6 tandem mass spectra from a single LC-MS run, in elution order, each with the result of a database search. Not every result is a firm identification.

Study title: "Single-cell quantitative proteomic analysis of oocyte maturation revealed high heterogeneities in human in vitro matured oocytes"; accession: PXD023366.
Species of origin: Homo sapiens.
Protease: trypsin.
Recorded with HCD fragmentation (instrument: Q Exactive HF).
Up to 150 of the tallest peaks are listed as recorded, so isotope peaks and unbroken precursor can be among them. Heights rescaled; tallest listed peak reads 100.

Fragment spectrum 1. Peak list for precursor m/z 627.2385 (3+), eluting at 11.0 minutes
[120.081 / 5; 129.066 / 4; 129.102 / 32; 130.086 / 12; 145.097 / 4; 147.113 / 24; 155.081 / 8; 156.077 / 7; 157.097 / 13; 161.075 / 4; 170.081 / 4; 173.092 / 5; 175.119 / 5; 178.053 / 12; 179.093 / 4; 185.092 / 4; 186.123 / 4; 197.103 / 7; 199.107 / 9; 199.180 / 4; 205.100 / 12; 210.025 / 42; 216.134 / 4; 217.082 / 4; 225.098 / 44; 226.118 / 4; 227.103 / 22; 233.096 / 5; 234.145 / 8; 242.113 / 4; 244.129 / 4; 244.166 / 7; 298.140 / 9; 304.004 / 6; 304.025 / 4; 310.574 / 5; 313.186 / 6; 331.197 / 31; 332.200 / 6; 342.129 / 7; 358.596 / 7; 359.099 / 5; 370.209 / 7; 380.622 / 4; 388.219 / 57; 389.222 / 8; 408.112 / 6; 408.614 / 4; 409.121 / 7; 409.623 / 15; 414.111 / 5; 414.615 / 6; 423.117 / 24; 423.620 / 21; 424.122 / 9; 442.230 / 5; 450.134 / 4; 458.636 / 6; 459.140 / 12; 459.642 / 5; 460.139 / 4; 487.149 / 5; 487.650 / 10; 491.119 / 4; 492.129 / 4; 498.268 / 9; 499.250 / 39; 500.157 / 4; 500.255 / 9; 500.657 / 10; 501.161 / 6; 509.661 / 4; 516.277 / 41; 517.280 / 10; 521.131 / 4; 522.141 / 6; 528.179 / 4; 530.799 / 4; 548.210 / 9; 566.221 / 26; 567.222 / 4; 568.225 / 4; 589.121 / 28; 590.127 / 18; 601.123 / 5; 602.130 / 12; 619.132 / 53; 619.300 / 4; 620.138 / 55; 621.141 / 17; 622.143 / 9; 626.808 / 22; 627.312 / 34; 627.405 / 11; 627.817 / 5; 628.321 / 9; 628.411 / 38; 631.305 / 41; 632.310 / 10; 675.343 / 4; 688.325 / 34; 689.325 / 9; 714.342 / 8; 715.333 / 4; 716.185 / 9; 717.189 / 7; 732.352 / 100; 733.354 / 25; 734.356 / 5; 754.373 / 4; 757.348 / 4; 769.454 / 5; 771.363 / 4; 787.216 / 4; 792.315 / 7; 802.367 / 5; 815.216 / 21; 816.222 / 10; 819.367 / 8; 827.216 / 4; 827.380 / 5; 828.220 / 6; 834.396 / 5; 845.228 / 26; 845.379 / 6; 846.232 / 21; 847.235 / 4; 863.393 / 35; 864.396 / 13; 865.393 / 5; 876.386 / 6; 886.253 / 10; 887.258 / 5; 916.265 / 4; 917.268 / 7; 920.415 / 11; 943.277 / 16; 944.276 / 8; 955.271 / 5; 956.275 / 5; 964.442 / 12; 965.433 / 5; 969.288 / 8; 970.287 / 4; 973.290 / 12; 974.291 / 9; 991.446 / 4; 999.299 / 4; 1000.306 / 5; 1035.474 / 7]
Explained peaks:
- y1-H2O, 129.102
- y1-NH3, 130.086
- int(AT-CO), 145.097
- y1, 147.113
- int(GP), 155.081
- y3-H2O²⁺, 157.097
- int(AT), 173.092
- int(SP), 185.092
- a2, 197.103
- int(PE-CO), 199.107
- int(TM-CO), 205.100
- y2-H2O, 216.134
- int(TD), 217.082
- b2, 225.098
- int(PE), 227.103
- int(TM), 233.096
- y2, 234.145
- int(GPS), 242.113
- int(PEA), 298.140
- y3-H2O, 313.186
- y3, 331.197
- y3 iso1, 332.200
- b6²⁺, 358.596
- b6²⁺ iso1, 359.099
- y4-H2O, 370.209
- y4, 388.219
- y4 iso1, 389.222
- b7-H2O²⁺, 414.111
- b7²⁺, 423.117
- b7²⁺ iso1, 423.620
- b7²⁺ iso2, 424.122
- b8²⁺, 458.636
- y5-H2O, 498.268
- y5-NH3, 499.250
- b9-H2O²⁺, 500.157
- y5-NH3 iso1, 500.255
- y5, 516.277
- y5 iso1, 517.280
- b5-H2O, 601.123
- b5, 619.132
- y6, 631.305
- y6 iso1, 632.310
- y7-H2O, 714.342
- y7-NH3, 715.333
- b6, 716.185
- b6 iso1, 717.189
- y7, 732.352
- y7 iso1, 733.354
- y7 iso2, 734.356
- b7-H2O, 827.216
- b7, 845.228
- y8-H2O, 845.379
- b7 iso1, 846.232
- b7 iso2, 847.235
- y8, 863.393
- y8 iso1, 864.396
- y8 iso2, 865.393
- b8, 916.265
- y9, 964.442
- b9-H2O, 999.299
- b9-H2O iso1, 1000.306
- y10, 1035.474
Top hit: HSPEDPEATMTDQGPSK with an iron(III) ion in place of three protons (+52.911 Da); the site is not settled (prob. 90%)

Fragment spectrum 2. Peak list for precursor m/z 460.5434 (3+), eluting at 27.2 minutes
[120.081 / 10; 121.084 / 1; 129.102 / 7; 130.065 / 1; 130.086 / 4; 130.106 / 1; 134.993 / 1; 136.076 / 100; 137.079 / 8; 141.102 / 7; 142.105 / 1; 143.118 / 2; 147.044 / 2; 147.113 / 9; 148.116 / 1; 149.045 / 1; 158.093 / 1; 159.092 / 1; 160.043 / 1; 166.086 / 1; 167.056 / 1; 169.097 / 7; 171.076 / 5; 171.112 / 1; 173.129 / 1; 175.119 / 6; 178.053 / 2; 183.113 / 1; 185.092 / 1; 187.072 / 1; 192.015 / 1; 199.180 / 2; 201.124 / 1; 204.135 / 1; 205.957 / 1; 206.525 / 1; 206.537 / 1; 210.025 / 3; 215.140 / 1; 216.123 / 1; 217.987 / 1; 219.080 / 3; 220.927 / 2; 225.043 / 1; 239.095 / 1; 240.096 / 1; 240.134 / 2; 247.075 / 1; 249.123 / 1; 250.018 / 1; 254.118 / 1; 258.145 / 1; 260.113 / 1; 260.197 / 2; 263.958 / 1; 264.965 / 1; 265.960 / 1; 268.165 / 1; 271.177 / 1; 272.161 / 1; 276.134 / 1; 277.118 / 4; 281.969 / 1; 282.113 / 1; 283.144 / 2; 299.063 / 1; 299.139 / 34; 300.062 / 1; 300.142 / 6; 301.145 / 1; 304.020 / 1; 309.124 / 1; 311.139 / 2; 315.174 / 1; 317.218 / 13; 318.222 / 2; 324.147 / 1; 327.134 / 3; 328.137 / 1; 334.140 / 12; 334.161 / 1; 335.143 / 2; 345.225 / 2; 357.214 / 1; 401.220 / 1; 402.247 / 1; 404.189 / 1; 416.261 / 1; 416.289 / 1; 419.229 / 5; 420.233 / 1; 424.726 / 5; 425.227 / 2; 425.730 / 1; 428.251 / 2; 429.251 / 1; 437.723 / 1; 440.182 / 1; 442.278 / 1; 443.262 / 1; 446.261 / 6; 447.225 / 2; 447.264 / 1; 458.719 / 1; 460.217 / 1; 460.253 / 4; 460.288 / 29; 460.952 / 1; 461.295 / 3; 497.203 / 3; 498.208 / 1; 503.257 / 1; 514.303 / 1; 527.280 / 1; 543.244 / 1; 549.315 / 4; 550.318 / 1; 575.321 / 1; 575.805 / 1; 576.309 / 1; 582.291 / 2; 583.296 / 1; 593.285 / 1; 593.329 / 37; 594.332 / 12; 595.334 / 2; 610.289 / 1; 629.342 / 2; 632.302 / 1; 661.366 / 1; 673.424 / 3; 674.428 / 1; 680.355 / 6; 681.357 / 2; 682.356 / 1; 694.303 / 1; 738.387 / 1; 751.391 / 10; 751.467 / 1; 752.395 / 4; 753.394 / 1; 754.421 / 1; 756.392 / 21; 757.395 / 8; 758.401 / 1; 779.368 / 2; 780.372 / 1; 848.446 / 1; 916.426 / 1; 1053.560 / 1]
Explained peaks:
- Imm-F, 120.081
- Imm-F iso1, 121.084
- Imm-Y, 136.076
- Imm-Y iso1, 137.079
- y1-NH3, 158.093
- Imm-W, 159.092
- y1, 175.119
- y3, 404.189
- y7²⁺, 458.719
- y4, 503.257
- y8-NH3²⁺, 543.244
- y5, 632.302
- y6, 779.368
- y6 iso1, 780.372
- y7, 916.426
Top hit: YNWHFEVNDR (prob. 35%)

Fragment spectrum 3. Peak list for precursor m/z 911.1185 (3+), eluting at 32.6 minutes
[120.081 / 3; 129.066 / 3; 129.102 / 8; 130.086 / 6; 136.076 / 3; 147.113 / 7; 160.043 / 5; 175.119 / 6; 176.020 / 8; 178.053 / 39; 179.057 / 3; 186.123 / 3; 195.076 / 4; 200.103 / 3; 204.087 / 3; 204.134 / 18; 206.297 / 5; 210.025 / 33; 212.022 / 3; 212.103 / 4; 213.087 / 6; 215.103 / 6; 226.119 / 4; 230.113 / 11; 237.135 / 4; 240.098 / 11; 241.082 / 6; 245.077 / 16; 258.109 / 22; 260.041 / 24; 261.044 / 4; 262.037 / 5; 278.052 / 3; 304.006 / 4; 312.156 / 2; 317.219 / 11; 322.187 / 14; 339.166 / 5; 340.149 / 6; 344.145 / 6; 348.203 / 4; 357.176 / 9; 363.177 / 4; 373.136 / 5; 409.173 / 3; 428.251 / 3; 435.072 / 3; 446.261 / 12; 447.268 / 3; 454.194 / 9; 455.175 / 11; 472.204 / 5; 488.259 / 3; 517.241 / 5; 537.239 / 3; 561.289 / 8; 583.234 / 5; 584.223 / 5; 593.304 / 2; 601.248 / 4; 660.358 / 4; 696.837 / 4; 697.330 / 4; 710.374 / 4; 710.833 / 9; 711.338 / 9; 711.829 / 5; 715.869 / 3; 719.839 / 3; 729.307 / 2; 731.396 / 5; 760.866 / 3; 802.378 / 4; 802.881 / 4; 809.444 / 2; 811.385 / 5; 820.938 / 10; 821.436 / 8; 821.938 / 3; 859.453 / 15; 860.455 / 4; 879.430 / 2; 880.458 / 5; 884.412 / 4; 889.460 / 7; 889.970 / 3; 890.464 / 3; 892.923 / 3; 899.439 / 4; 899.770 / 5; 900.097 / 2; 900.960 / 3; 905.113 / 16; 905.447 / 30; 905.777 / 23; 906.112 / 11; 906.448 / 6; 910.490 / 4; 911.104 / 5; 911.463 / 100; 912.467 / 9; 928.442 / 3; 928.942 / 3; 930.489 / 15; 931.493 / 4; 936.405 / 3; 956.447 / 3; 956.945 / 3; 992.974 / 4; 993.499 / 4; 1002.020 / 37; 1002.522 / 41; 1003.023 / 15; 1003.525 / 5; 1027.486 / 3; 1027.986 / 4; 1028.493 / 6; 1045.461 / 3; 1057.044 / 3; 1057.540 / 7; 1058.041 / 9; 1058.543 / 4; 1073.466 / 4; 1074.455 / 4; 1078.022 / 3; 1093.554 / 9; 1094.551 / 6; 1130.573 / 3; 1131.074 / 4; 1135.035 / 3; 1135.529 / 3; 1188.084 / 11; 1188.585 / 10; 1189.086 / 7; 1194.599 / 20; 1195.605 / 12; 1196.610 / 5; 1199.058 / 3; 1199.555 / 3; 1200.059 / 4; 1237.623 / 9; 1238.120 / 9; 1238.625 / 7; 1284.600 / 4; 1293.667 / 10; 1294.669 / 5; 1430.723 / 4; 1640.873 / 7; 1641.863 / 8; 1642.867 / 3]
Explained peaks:
- int(AG), 129.066
- y1-H2O, 129.102
- y1-NH3, 130.086
- Imm-Y, 136.076
- y1, 147.113
- y2-H2O, 186.123
- int(AGA), 200.103
- y2, 204.134
- int(VD), 215.103
- int(QP), 226.119
- a2, 230.113
- int(HV), 237.135
- b2-H2O, 240.098
- b2-NH3, 241.082
- int(DE), 245.077
- b2, 258.109
- y3, 317.219
- b3-H2O, 339.166
- b3-NH3, 340.149
- int(EVD), 344.145
- int(HPL), 348.203
- b3, 357.176
- int(PQH), 363.177
- int(DEQ), 373.136
- y4-H2O, 428.251
- y4, 446.261
- int(PLHV), 447.268
- b4-H2O, 454.194
- b4-NH3, 455.175
- b4, 472.204
- b9-H2O²⁺, 537.239
- y5, 561.289
- b5-H2O, 583.234
- b5-NH3, 584.223
- b5, 601.248
- y6, 660.358
- int(PQHPLH), 710.374
- b12-H2O²⁺, 710.833
- b12-H2O²⁺ iso1, 711.338
- y14²⁺, 715.869
- b12²⁺, 719.839
- b6, 729.307
- y7, 731.396
- b13-NH3²⁺, 760.866
- b14-NH3²⁺, 811.385
- y16²⁺, 820.938
- y16²⁺ iso1, 821.436
- y16²⁺ iso2, 821.938
- y9, 859.453
- y9 iso1, 860.455
- y17-H2O²⁺, 880.458
- y17²⁺, 889.460
- y17²⁺ iso1, 889.970
- y17²⁺ iso2, 890.464
- b15-NH3²⁺, 892.923
- parent-H2O³⁺, 905.113
- parent-NH3³⁺, 905.447
- parent-NH3³⁺ iso1, 905.777
- parent-NH3³⁺ iso2, 906.112
- parent-NH3³⁺ iso3, 906.448
- b16-NH3²⁺, 928.442
- b16-NH3²⁺ iso1, 928.942
- y10, 930.489
- y10 iso1, 931.493
- b8-H2O, 936.405
- b17-H2O²⁺, 956.447
- b17-NH3²⁺, 956.945
- y19-NH3²⁺, 993.499
- y19²⁺, 1002.020
- y19²⁺ iso1, 1002.522
- y19²⁺ iso2, 1003.023
- y19²⁺ iso3, 1003.525
- b19-H2O²⁺, 1027.486
- b19-H2O²⁺ iso1, 1027.986
- b19-H2O²⁺ iso2, 1028.493
- y20-H2O²⁺, 1057.044
- y20-NH3²⁺, 1057.540
- y20-NH3²⁺ iso1, 1058.041
- y20-NH3²⁺ iso2, 1058.543
- b9-H2O, 1073.466
- b9-NH3, 1074.455
- y11, 1093.554
- y11 iso1, 1094.551
- y21²⁺, 1130.573
- y21²⁺ iso1, 1131.074
- b21-NH3²⁺, 1135.035
- b21-NH3²⁺ iso1, 1135.529
- y22²⁺, 1188.084
- y22²⁺ iso1, 1188.585
- y22²⁺ iso2, 1189.086
- y12, 1194.599
- y12 iso1, 1195.605
- y12 iso2, 1196.610
- b22-H2O²⁺, 1199.058
- b22-H2O²⁺ iso1, 1199.555
- b22-H2O²⁺ iso2, 1200.059
- y23²⁺, 1237.623
- y23²⁺ iso1, 1238.120
- y23²⁺ iso2, 1238.625
- y13, 1293.667
- y13 iso1, 1294.669
- y14, 1430.723
- y16, 1640.873
- y16 iso1, 1641.863
- y16 iso2, 1642.867
Top hit: QEVDEQPQHPLHVTYAGAAVDELGK (prob. 99%)

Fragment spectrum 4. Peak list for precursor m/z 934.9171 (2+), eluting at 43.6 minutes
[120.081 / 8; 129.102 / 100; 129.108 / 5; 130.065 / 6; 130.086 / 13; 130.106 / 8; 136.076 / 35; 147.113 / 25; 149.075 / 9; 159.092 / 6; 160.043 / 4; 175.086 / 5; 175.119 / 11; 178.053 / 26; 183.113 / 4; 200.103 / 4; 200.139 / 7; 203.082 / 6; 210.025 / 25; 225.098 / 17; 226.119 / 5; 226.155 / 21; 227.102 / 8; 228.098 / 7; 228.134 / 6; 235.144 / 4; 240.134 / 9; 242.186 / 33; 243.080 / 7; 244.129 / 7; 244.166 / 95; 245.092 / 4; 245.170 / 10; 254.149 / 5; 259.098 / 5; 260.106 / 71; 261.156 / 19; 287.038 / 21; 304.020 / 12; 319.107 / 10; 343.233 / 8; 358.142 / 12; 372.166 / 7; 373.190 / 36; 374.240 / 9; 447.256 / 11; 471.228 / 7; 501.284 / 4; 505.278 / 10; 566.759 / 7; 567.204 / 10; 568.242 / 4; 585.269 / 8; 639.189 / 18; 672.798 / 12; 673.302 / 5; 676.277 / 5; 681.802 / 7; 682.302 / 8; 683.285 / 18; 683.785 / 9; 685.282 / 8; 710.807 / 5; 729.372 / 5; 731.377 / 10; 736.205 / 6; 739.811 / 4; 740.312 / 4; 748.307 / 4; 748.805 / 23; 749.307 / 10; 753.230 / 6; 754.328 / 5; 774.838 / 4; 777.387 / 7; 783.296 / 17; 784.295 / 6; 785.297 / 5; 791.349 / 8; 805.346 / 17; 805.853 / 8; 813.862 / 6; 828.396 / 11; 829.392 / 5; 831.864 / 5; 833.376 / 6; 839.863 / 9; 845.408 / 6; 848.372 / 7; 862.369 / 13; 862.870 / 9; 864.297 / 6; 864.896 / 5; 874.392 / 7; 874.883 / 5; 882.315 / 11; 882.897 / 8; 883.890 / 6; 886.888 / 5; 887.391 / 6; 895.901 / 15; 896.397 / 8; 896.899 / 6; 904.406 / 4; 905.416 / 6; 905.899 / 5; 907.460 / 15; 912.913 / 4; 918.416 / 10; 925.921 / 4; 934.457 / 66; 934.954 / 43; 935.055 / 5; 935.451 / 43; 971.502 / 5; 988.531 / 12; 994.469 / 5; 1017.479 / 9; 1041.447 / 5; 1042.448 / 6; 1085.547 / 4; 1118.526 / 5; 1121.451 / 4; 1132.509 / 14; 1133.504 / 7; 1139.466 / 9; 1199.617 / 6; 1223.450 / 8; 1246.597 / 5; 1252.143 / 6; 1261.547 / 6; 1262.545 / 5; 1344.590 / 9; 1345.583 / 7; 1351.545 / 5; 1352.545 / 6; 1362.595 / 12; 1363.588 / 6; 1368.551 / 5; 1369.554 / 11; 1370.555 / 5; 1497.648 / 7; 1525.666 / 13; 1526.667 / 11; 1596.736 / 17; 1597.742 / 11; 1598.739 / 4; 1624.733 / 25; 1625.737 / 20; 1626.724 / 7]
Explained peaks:
- y1-H2O, 129.102
- y1-NH3, 130.086
- y1, 147.113
- b2-NH3, 243.080
- y2-NH3, 244.129
- b2, 260.106
- y2, 261.156
- b3, 373.190
- y3, 374.240
- b4, 501.284
- y4, 505.278
- b6, 729.372
- y6, 731.377
- b12²⁺, 748.307
- y7-NH3, 828.396
- y7-NH3 iso1, 829.392
- y11, 1368.551
Top hit: MQLKPMEINPEMLNK, carrying an iron(III) ion in place of three protons (+52.911 Da) at an undetermined site (prob. 90%)

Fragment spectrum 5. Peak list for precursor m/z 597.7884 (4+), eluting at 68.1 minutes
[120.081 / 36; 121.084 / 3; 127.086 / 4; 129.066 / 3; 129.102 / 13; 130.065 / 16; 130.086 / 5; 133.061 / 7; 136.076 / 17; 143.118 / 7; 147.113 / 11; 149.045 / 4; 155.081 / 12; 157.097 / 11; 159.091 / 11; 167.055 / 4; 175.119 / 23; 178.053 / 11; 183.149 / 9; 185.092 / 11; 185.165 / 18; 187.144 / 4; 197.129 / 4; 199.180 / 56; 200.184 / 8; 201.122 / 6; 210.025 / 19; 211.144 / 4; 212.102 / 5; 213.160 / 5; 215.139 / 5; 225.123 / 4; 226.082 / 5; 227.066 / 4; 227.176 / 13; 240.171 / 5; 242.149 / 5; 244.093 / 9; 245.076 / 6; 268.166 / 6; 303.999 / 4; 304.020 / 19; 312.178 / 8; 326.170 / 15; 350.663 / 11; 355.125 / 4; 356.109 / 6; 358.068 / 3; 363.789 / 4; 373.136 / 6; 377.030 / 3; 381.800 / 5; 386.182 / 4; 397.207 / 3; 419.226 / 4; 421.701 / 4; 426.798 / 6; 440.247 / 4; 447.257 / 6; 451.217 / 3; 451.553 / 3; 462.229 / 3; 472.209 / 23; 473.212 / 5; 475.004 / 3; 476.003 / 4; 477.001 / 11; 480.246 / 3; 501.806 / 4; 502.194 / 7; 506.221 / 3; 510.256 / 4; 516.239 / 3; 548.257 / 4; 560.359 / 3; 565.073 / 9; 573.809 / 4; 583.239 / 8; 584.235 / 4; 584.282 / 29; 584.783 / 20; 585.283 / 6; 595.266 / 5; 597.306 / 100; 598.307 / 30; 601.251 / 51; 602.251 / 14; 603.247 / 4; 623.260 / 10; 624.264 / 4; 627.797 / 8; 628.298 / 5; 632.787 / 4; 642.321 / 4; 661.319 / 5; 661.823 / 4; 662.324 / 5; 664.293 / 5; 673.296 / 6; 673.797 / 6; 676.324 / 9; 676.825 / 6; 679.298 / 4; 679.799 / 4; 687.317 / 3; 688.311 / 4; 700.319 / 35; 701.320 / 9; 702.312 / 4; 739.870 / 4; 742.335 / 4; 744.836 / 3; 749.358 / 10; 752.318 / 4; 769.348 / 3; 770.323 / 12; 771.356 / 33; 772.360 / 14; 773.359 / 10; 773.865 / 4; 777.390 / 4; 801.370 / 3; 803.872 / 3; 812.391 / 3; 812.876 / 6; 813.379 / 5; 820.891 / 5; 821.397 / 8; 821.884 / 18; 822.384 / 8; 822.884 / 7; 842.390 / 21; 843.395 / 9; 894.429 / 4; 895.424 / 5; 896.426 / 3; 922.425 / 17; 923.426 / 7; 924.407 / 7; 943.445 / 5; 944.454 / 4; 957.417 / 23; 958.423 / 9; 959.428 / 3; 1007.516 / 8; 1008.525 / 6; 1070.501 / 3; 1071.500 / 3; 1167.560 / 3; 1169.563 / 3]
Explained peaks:
- Imm-F, 120.081
- Imm-F iso1, 121.084
- int(PG-CO), 127.086
- int(PG), 155.081
- int(PS-CO), 157.097
- y1, 175.119
- int(IP-CO), 183.149
- int(PS), 185.092
- a2, 199.180
- a2 iso1, 200.184
- int(IP), 211.144
- b2, 227.176
- int(LQ), 242.149
- int(PGI), 268.166
- y2, 312.178
- int(PLD), 326.170
- y5²⁺, 350.663
- y6²⁺, 386.182
- int(PLDA), 397.207
- y7²⁺, 421.701
- y12³⁺, 451.217
- y12³⁺ iso1, 451.553
- y3, 472.209
- y3 iso1, 473.212
- int(PSPLD), 510.256
- y4-H2O, 583.239
- y10²⁺, 584.282
- y10²⁺ iso1, 584.783
- y10²⁺ iso2, 585.283
- a5, 595.266
- y4, 601.251
- y4 iso1, 602.251
- b5, 623.260
- b5 iso1, 624.264
- y11²⁺, 627.797
- y11²⁺ iso1, 628.298
- y12²⁺, 676.324
- y12²⁺ iso1, 676.825
- y5, 700.319
- y5 iso1, 701.320
- a6, 742.335
- b6-H2O, 752.318
- b6, 770.323
- y6, 771.356
- y6 iso1, 772.360
- y6 iso2, 773.359
- y7, 842.390
- y7 iso1, 843.395
- b8, 924.407
- y8, 957.417
- y8 iso1, 958.423
- y8 iso2, 959.428
- y9, 1070.501
- y9 iso1, 1071.500
- y10, 1167.560
Top hit: LLQDEFPGIPSPLDAAVEC(cam)HR + an aluminium ion in place of three protons (+23.958 Da) (site open) (prob. 90%)

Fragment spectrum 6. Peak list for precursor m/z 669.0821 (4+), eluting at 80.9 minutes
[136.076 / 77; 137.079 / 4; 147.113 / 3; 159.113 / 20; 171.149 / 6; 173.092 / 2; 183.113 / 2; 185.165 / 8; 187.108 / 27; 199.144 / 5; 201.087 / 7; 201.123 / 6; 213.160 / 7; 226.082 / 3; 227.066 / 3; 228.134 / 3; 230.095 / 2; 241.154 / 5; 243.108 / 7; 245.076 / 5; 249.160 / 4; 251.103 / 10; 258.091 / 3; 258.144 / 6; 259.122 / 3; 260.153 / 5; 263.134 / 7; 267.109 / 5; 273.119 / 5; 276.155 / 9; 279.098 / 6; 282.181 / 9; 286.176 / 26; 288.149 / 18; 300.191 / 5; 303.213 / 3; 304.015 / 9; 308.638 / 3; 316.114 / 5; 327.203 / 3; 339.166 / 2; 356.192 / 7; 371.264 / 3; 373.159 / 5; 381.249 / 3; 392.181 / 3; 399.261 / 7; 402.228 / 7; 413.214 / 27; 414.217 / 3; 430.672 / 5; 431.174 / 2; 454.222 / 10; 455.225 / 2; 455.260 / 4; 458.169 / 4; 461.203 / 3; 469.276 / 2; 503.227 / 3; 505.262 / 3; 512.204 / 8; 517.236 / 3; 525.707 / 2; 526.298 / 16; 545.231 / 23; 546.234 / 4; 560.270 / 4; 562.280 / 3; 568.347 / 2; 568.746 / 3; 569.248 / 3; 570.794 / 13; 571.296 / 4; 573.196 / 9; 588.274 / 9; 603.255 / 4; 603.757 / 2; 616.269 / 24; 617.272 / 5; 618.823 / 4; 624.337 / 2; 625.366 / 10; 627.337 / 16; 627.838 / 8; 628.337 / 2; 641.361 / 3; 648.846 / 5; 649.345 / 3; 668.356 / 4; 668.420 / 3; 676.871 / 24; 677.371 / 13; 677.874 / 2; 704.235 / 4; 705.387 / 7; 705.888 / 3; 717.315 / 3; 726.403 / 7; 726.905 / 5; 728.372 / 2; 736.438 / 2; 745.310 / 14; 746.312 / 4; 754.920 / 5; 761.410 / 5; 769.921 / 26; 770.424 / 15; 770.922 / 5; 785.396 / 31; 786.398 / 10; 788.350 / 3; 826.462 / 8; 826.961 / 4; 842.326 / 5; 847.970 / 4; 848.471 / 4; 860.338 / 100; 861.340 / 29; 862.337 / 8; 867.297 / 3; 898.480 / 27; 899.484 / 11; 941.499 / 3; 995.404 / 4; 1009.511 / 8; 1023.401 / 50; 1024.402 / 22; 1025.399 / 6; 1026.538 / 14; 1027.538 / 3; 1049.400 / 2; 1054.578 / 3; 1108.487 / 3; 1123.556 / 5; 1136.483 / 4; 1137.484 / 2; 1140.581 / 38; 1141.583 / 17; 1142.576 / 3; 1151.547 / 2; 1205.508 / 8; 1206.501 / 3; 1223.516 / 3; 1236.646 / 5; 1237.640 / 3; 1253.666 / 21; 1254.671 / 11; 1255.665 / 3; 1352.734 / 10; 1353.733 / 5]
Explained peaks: no ion series assigned
Top hit: unassigned